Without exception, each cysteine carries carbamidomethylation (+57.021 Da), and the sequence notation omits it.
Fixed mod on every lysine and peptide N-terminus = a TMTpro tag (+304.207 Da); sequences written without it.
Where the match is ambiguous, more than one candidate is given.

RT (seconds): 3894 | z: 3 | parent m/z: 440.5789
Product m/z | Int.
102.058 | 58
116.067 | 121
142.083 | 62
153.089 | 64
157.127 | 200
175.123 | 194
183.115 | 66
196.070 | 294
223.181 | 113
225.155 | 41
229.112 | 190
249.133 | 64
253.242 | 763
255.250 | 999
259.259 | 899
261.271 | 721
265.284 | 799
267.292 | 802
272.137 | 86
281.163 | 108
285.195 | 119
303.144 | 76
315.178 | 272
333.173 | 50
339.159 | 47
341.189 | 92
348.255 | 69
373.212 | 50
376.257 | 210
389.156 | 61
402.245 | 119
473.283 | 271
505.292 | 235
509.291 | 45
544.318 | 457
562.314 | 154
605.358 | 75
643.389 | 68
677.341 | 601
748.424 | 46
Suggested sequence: AEGDVAALNR
Certainty: 99%
Lower-ranked matches: n/a
PTMs: only the fixed ones | Bonds covered: 6 of 9 | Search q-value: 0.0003 | Measured neutral mass: 1318.715 Da
Fragment matches: 272.137 is y2-NH3; 348.255 is a1; 402.245 is y3; 473.283 is y4; 505.292 is b2; 544.318 is y5; 562.314 is b3; 643.389 is y6; 677.341 is b4

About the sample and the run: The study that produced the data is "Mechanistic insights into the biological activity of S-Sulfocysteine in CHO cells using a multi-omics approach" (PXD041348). This sample is of Cricetulus griseus origin. The sample: run type: fraction series; strain: CHO-K1 GS; material: cells; extract: tryptic peptides, high pH reversed-phase fraction; fraction: fraction 1. Cleavage enzyme: trypsin. Mass spectrometer: timsTOF Pro.